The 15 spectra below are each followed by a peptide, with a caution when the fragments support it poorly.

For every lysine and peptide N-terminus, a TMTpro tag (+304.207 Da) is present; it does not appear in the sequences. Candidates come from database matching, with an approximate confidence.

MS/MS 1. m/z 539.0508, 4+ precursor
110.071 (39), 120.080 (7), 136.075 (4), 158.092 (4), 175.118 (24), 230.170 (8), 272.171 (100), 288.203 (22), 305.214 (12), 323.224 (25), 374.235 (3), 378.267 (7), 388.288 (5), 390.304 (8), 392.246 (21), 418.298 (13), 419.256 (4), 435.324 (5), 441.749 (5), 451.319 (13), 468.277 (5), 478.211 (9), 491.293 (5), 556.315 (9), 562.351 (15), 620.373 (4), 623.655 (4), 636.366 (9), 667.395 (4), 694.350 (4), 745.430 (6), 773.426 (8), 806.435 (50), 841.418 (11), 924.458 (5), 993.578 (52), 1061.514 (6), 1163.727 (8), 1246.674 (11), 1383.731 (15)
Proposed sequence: none found

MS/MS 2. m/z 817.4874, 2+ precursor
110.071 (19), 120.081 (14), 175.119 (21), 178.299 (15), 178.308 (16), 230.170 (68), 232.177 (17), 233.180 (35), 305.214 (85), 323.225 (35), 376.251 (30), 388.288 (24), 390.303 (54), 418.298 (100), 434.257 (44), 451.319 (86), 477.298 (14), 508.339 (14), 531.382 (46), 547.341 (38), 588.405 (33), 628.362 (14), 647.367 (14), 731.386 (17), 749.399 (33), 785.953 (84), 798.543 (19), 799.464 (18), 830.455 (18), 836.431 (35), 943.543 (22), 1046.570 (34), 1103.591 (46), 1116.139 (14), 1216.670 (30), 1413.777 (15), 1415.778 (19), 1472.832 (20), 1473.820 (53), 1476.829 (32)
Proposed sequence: not identified

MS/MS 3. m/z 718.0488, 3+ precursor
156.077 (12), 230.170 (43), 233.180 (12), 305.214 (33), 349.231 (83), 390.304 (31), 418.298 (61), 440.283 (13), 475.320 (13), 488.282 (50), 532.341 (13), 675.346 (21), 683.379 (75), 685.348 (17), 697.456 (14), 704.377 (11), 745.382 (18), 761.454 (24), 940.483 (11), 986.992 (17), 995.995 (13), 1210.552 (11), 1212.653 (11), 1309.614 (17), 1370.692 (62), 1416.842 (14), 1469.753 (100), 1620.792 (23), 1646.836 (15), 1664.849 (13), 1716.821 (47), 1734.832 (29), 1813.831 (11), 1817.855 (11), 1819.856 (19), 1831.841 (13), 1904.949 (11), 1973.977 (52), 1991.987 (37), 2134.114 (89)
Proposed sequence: no peptide assigned

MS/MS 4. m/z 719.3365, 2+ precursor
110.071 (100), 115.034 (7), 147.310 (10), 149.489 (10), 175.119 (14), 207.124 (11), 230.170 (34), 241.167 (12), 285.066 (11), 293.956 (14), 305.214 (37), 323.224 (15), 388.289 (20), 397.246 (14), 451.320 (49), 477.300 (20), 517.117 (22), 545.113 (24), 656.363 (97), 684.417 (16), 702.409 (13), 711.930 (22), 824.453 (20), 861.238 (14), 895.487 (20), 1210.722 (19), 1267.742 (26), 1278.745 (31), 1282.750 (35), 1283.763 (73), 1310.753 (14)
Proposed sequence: unassigned

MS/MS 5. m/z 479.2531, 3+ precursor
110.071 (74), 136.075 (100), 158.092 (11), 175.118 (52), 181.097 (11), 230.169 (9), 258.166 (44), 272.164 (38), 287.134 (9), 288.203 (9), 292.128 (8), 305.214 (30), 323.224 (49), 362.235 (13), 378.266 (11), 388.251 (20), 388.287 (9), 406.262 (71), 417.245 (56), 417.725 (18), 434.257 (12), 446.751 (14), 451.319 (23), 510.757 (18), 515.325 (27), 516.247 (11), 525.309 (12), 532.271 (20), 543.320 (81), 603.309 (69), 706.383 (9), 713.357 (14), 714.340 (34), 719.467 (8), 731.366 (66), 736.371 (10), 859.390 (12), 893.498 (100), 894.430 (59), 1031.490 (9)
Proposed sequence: unknown

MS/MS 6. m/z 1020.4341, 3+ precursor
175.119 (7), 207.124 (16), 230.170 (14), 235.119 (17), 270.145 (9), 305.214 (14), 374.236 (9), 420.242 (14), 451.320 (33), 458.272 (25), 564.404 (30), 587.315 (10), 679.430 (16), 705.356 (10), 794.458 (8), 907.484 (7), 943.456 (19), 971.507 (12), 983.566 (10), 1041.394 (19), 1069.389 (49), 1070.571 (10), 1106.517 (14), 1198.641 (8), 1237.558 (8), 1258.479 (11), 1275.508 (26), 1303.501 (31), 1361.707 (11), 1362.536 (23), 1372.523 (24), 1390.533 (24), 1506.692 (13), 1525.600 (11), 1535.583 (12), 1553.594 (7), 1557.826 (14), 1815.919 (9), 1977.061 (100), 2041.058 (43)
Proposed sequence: no confident match

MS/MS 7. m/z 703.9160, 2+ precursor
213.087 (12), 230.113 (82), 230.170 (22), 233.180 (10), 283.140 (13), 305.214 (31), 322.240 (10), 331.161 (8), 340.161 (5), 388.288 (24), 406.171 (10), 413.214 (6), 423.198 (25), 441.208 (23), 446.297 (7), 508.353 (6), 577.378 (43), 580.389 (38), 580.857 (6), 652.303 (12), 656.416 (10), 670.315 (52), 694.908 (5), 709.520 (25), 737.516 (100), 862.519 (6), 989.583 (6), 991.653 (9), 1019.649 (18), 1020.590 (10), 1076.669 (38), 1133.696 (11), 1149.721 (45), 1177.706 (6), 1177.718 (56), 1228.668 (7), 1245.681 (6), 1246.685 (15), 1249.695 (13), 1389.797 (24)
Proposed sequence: not identified

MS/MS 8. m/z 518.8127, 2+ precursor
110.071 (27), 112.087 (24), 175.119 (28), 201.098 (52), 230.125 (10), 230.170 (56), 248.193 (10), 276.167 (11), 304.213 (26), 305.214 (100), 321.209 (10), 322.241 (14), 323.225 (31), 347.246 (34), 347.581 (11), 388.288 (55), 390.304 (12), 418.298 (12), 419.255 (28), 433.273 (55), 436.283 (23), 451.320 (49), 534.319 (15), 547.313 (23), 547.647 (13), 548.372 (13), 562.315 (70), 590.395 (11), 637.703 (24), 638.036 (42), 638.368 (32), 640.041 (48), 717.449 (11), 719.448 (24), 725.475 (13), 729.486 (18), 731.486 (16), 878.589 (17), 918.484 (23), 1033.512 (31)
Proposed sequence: no confident match

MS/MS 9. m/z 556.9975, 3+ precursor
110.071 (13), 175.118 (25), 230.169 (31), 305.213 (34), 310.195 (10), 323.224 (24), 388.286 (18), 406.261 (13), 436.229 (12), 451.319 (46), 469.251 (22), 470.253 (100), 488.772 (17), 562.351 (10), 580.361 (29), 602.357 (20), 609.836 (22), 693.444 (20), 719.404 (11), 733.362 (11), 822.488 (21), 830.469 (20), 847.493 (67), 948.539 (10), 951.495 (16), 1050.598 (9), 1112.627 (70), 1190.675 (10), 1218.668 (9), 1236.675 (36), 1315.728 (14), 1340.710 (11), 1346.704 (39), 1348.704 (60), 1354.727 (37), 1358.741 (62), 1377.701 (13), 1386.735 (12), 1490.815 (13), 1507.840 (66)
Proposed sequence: TGRLDELEK (very likely)
Modifications: only the fixed ones
Formula: C60[13C]14H127N15[15N]4O23
Calculated monoisotopic mass: 1667.9703 Da
Protein match: Mothers against decapentaplegic homolog 2 (Smad2, Q62432)
Residues: 55-63
Assignments:
305.213 tag ion
310.195 b3++
406.261 b1
451.319 y1
488.772 b6++
562.351 y2-H2O
580.361 y2
602.357 b3-NH3
609.836 b8++
693.444 y3
822.488 y4
830.469 b5-NH3
847.493 b5
1050.598 y6
1190.675 a8
1218.668 b8

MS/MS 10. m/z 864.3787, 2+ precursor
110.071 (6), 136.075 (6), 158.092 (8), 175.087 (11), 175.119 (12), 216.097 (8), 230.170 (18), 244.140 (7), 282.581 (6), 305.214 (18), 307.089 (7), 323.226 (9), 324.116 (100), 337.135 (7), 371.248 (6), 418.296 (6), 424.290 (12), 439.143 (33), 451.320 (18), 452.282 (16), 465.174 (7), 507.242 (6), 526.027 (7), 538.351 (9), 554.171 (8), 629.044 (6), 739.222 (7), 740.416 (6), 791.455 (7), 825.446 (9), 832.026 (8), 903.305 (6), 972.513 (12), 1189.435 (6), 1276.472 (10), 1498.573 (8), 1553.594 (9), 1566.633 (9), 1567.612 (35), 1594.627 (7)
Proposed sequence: not identified

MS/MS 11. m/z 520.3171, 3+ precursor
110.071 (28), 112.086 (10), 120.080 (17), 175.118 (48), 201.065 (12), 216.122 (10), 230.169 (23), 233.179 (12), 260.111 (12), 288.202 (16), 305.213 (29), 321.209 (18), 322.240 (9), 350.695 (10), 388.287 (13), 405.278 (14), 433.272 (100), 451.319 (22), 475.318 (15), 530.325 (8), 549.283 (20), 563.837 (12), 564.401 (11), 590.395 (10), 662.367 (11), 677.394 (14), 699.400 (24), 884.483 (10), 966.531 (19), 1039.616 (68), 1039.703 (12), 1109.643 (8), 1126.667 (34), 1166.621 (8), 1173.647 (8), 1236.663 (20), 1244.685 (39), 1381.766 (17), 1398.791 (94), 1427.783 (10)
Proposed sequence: QPFFQKR (toss-up)
Assignments:
112.086 R-NH3 immonium
120.080 F immonium
175.118 y1
305.213 tag ion
405.278 a1
433.272 b1
530.325 b2
563.837 y6++
590.395 y2-NH3
677.394 b3
1109.643 y6-NH3
1126.667 y6

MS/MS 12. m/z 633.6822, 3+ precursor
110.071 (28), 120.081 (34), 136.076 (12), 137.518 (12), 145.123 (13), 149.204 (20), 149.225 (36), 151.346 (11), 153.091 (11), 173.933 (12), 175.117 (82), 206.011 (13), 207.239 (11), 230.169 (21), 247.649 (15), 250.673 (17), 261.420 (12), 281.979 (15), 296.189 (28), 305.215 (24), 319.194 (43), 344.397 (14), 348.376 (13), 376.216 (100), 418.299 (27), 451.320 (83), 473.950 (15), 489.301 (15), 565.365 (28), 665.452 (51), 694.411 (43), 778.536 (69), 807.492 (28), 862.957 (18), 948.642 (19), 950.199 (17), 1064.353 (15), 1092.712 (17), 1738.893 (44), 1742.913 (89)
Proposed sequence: not identified

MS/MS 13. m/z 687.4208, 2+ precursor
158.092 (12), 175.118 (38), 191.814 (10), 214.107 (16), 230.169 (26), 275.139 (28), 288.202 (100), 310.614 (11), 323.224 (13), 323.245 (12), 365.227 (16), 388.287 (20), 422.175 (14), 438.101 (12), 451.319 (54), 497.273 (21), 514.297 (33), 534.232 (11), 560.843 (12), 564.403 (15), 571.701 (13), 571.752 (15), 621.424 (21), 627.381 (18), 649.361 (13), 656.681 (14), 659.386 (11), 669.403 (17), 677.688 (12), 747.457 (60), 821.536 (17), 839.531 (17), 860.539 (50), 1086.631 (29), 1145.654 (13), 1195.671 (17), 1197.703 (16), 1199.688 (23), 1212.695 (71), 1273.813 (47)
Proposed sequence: no confident match

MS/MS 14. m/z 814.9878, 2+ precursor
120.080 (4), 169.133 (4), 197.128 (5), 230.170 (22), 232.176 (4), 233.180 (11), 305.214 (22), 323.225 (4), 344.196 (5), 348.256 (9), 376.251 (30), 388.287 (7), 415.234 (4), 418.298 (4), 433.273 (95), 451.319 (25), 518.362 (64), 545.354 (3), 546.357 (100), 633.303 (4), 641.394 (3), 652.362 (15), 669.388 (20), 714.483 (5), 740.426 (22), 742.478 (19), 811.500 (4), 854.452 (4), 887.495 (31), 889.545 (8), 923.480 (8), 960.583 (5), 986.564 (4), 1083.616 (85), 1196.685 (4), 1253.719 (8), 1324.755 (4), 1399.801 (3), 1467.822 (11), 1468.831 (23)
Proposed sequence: unknown

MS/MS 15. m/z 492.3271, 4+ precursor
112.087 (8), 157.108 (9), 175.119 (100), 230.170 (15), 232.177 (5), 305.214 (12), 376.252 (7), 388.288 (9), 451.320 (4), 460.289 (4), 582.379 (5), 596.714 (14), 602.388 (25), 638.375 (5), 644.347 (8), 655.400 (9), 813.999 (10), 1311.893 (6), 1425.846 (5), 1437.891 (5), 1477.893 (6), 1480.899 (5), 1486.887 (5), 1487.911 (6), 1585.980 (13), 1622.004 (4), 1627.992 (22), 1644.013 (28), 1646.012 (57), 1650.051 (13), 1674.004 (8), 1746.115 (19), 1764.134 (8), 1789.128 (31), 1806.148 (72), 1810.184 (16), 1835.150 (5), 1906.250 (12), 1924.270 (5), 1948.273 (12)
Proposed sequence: AAKKPAGVRR (likely)
Assignments:
112.087 R-NH3 immonium
157.108 y1-H2O
175.119 y1
305.214 tag ion
376.252 b1
638.375 y6-NH3
655.400 y6
1311.893 b4

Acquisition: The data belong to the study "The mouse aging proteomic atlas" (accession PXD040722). Sample from Mus musculus. The digest was prepared with trypsin. The instrument used was Orbitrap Fusion Lumos.